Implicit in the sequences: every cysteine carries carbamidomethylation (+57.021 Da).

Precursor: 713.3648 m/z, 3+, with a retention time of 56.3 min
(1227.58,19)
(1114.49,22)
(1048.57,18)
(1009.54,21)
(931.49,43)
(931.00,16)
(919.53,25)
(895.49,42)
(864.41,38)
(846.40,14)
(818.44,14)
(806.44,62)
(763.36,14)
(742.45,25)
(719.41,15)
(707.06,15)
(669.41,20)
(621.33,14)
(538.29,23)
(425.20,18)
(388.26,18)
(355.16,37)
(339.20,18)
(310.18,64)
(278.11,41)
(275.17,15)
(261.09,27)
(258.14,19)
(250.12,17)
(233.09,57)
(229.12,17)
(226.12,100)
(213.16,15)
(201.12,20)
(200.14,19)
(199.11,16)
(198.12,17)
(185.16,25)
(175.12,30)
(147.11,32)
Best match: YNPQLAQEGKNPFILDYK (confidence 90%)
Theoretical neutral mass: 2137.0844 Da; Precursor mass error: -5.5 ppm; Share of listed intensity explained: 31%; Protein: Pyruvate:ferredoxin oxidoreductase (Moth_0064, Q2RMD6); Neutral mass: 2137.073 Da
Identified fragments:
147.11,y1
250.12,a2
261.09,b2-NH3
278.11,b2
310.18,y2
339.20,PQL internal
425.20,y3
538.29,y4
818.44,y14++
895.49,y7
931.00,y16++
1009.54,y8
Further peaks fit a co-eluting peptide: IDNKEYTPQEISAM[Oxidation]ILQK/3 at m/z 713.03, with b2 229.12, y2 275.17, y3 388.26, y6 719.41, b6 763.36, y7 806.44, b7 864.41, y8 919.53, y9 1048.57

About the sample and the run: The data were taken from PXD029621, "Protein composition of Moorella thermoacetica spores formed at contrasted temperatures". Taxon: Moorella thermoacetica ATCC 39073. Recorded for this sample: strain: ATCC 39073; material: spores; treatment: sporulation at 55 °C; medium: meat liver agar; extract: total spore protein extract. Digestion: trypsin. Instrument used: Exactive Plus. Fragmentation used: HCD.